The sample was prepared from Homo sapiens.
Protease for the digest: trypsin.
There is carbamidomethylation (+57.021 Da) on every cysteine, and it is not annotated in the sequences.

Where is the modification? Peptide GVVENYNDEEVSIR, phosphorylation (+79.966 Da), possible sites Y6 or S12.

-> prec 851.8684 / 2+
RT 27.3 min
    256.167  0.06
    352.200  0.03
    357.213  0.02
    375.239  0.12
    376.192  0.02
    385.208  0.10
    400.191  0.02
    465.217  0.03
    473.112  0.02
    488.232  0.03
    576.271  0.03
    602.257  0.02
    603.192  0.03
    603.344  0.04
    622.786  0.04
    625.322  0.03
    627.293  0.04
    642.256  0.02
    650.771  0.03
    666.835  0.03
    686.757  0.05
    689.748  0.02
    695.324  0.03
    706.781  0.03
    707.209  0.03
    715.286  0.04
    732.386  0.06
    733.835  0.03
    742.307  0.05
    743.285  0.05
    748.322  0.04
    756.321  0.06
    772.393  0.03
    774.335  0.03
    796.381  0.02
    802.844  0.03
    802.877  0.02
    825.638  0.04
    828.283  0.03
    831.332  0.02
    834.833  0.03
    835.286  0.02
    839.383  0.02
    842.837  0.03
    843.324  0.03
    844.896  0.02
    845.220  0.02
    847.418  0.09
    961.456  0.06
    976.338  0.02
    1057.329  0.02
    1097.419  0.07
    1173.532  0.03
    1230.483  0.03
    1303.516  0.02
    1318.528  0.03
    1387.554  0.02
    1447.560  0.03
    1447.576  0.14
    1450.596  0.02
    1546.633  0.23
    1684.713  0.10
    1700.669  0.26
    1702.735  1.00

Y6 is the site: GVVENY[+79.9663]NDEEVSIR. Localization to Y6 is in line with y3 at 375.239, y6 at 732.386 and y7 at 847.418; localization to S12 is not.

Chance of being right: 0.99
Assigned peaks: 1702.735 prec | 1546.633 y12 | 1447.576 y11 | 375.239 y3 | 385.208 b4 | 847.418 y7 | 732.386 y6 | 961.456 y8 | 256.167 b3 | 715.286 y11-H2O^2 | 603.344 y5 | 1318.528 y10 | 650.771 y10-H2O^2 | 802.877 prec-H3PO4^2 | 357.213 a4